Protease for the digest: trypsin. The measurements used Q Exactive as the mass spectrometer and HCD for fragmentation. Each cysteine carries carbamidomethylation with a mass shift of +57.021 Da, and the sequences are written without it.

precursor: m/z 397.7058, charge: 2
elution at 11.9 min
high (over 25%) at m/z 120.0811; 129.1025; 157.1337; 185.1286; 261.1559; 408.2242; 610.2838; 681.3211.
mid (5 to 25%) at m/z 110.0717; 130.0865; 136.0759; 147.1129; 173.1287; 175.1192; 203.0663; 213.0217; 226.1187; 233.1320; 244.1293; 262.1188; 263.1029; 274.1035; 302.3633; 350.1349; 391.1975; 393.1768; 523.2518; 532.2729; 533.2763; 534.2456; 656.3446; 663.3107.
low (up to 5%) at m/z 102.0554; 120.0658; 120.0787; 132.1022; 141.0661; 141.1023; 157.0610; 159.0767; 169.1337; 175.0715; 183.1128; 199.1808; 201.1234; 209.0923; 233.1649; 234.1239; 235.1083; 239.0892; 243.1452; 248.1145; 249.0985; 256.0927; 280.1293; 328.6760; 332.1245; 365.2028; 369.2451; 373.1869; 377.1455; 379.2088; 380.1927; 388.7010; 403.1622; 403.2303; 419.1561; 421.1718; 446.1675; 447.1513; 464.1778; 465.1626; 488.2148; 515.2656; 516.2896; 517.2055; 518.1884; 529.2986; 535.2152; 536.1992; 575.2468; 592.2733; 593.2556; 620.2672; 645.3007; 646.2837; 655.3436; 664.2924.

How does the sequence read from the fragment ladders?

With a charge of 2+, the precursor at m/z 397.7058 amounts to 793.397 Da as a neutral molecule.

For the y series, read from the C-terminus and start from water plus a proton (19.018):
y1 147.1129: +128.0951 = K
y2 261.1559: +114.0430 = N
y3 408.2242: +147.0683 = F
y4 523.2518: +115.0276 = D
y5 610.2838: +87.0320 = S
y6 681.3211: +71.0373 = A
Difference between MH+ and the last y ion: 113.08 = L/I

It matches IASDFNK, which is 793.397 Da by calculation. Telling L from I takes more than these masses.

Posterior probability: 0.99
Peak assignments: immonium F (120.0811) | y1-H2O (129.1025) | y1-NH3 (130.0865) | internal AS-H2O (141.0661) | y1 (147.1129) | a2 (157.1337) | internal AS (159.0767) | internal SD-CO (175.0715) | b2 (185.1286) | internal SD (203.0663) | internal FN-CO (234.1239) | internal DF-CO (235.1083) | y2-H2O (243.1452) | y2-NH3 (244.1293) | internal ASD-H2O (256.0927) | y2 (261.1559) | internal FN (262.1188) | internal DF (263.1029) | internal ASD (274.1035) | internal SDF-H2O (332.1245) | internal SDF (350.1349) | internal DFN (377.1455) | prec-H2O^2 (388.7010) | y3-NH3 (391.1975) | y3 (408.2242) | internal ASDF (421.1718) | internal SDFN (464.1778) | y4 (523.2518) | y5-H2O (592.2733) | y5-NH3 (593.2556) | y5 (610.2838) | y6-H2O (663.3107) | y6-NH3 (664.2924) | y6 (681.3211)